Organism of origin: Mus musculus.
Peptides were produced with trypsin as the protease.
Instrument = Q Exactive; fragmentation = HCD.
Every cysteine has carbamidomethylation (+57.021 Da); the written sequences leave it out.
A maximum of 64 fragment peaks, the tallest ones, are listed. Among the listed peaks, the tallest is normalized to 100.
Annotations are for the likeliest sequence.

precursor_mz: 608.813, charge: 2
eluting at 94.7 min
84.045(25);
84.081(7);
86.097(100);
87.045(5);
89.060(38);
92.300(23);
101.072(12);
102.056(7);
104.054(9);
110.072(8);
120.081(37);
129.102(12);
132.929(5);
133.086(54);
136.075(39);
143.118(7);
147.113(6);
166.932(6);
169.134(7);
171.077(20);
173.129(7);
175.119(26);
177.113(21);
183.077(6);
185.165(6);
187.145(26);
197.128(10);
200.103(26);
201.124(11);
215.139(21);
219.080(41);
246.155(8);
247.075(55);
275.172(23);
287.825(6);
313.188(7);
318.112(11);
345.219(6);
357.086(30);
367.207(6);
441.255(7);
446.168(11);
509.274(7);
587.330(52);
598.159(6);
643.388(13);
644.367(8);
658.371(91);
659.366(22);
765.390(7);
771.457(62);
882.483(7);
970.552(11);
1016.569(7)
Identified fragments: 175.119 -> y_1 +R | 246.155 -> y_2 +A | 587.330 -> y_5 +PML | 658.371 -> y_6 +A | 771.457 -> y_7 +I | 970.552 -> y_9 +AQ | 247.075 -> b_2 +DM | 318.112 -> b_3 +A | 446.168 -> b_4 +Q | 882.483 -> y_8-NH3 | 219.080 -> a_2 | 200.103 -> int AQ | 313.188 -> int AQI | 84.045 -> imm. Q-NH3 | 86.097 -> imm. L/I | 101.072 -> imm. Q | 104.054 -> imm. M
Likeliest peptide: DMAQIAPMLAR
Probability: 0.99
Mods: none
Elemental formula: C51H89N15O15S2
Bonds covered: 7 of 10
Protein: Protein-tyrosine sulfotransferase 2 (Tpst2, O88856)
Taxon: Mus musculus
Order not shown by the fragments: D1-M2, P7-L9